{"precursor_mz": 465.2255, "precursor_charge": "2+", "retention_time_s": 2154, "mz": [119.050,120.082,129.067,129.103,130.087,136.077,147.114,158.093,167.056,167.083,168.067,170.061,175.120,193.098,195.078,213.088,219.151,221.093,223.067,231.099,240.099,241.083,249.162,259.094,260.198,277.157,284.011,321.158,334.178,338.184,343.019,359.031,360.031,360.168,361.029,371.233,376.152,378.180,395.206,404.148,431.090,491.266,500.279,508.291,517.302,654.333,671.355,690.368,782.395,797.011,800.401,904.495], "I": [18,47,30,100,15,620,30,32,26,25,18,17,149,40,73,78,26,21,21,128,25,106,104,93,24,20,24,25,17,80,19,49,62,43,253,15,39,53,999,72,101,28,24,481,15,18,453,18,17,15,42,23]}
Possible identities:
1) EQ[Deamidated]YLGYR | high, 99%
PTMs: deamidation on Q2
Formula: C42H60N10O14
Precursor error: +8.0 ppm
Cleavages seen: 6 of 6
Protein: Nucleoporin p58/p45 (NUP58, Q9BVL2)
Protein positions: 415-421
Taxon: Homo sapiens
Neutral mass: 928.436 Da
Residues the ladder does not order: none
Fragment matches: 395.206 (y3), 136.077 (immonium Y), 508.291 (y4), 671.355 (y5), 175.120 (y1), 231.099 (a2), 241.083 (b2-H2O), 249.162 (int YL-CO), 259.094 (b2), 338.184 (y2), 404.148 (b3-H2O), 378.180 (y3-NH3), 800.401 (y6), 193.098 (int GY-CO), 158.093 (y1-NH3), 491.266 (y4-NH3), 321.158 (y2-NH3), 221.093 (int GY), 277.157 (int YL), 654.333 (y5-NH3), 334.178 (int YLG)

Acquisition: Biological source: Homo sapiens. enzyme=trypsin. Fragment ions were generated by HCD.